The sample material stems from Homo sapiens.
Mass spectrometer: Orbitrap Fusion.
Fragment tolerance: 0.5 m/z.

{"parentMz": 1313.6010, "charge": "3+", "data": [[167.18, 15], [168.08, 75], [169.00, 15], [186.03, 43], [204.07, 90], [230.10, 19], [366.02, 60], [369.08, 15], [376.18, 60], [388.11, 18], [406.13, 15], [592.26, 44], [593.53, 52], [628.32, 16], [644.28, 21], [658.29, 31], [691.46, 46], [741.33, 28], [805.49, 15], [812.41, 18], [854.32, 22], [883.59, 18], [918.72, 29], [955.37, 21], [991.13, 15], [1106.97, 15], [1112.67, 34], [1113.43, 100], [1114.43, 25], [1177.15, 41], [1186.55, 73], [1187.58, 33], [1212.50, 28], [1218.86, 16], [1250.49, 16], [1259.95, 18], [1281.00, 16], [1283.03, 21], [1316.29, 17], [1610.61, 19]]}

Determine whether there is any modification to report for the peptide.
Yes, modified as follows: a TMT 6/10/11-plex tag on the N-terminus, carbamidomethylation on C7, phosphorylation on S11, oxidation on M19 and a TMT 6/10/11-plex tag on K29.

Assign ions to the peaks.
y(1) at 376.18; y(3) at 592.26; b(8) 2+ at 593.53; b(3) at 628.32; b(9) 2+ at 658.29; y(4) at 691.46; b(4) at 741.33; b(5) at 812.41; y(5) at 854.32; b(14)-H3PO4 2+ at 918.72; y(6) at 955.37; y(17)-H2O 2+ at 1106.97; b(17)-H3PO4 2+ at 1112.67; y(8) at 1113.43; y(8) iso1 at 1114.43; b(18)-H3PO4 2+ at 1177.15; b(8) at 1186.55; b(8) iso1 at 1187.58; y(9) at 1212.50; b(19)-H3PO4 2+ at 1250.49; p-H3PO4 3+ at 1281.00; b(12)-H3PO4 at 1610.61

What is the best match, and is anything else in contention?
[+229.1629]-RLELAVC[+57.0215]DEPS[+79.9663]EPEEEEEM[+15.9949]EVGTTYVTDK[+229.1629]
Est. probability: 99%

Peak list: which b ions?
b3, b4, b5, b8 and b9.

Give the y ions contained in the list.
y1, y3, y4, y5, y6, y8 and y9.

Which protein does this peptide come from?
DNA mismatch repair protein Msh6 (MSH6, P52701), residues 190 to 218.